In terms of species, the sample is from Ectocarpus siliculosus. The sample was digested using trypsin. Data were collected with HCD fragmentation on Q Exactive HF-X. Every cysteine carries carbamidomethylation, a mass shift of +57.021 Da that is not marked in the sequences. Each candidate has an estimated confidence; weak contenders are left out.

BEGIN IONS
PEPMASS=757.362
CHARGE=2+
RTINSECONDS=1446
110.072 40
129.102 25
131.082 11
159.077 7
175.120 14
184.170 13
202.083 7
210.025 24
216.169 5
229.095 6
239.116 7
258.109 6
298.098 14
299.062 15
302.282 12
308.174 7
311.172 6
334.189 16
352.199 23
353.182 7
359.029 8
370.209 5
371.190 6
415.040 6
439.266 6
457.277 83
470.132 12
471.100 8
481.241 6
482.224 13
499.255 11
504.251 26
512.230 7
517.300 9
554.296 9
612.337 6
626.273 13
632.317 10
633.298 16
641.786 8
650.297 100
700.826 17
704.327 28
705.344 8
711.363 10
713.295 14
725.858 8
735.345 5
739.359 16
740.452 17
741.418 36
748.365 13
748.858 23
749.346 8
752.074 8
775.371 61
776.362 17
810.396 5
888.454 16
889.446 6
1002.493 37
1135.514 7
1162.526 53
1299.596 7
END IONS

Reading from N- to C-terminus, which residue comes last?
R = arginine.

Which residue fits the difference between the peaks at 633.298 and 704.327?
Subtraction gives 71.029, which matches the residue mass of alanine (A) (71.037).

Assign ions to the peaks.
m/z 175.120: y1
m/z 504.251: y5
m/z 633.298: y6
m/z 704.327: y7
m/z 775.371: y8
m/z 888.454: y9
m/z 1002.493: y10
m/z 1162.526: y11
m/z 1299.596: y12
m/z 650.297: y12²⁺
m/z 700.826: y13²⁺
m/z 352.199: b3
m/z 512.230: b4
m/z 626.273: b5
m/z 739.359: b6
m/z 810.396: b7
m/z 641.786: y12-NH3²⁺
m/z 334.189: b3-H2O
m/z 711.363: a6
m/z 748.365: p-H2O²⁺
m/z 748.858: p-NH3²⁺
m/z 131.082: int AS-CO
m/z 159.077: int AS
m/z 202.083: int SN
m/z 239.116: int TH
m/z 258.109: int AEG
m/z 298.098: int HC
m/z 370.209: int NIAA
m/z 110.072: imm. H

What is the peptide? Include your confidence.
LTHCNIAAEGASNR
Confidence: 99%

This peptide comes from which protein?
RRM domain-containing protein (Uncharacterized, D7FN41), residues 350 to 363.

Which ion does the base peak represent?
The ion y12²⁺ accounts for m/z 650.297: the last 12 residues (HCNIAAEGASNR), charge 2+.